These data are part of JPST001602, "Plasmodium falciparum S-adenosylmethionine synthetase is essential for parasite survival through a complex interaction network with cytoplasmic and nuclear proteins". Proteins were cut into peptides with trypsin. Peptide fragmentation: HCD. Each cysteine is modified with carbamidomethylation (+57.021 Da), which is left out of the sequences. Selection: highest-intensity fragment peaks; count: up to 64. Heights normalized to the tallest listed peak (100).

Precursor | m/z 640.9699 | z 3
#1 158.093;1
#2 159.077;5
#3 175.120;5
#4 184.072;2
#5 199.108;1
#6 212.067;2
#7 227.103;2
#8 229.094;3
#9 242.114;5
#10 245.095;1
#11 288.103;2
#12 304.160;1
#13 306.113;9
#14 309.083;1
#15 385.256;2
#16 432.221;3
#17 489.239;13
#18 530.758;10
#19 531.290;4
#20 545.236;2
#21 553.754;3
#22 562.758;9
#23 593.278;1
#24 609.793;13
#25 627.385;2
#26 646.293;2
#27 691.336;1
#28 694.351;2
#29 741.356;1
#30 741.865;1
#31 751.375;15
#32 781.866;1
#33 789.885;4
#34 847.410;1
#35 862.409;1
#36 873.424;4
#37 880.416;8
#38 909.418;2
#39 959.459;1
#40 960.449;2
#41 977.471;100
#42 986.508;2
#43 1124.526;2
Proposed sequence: NNNPTQEHININENNR [good, 90%]
Mods: none
Order not shown by the fragments: T5-H8, N10-I11, N12-N15
Ion assignments:
y1-NH3: 158.09
y1: 175.12
b2-NH3: 212.07
b2: 229.09
y5: 646.29
y12++: 741.36
y13++: 789.89
y7: 873.42
y8: 986.51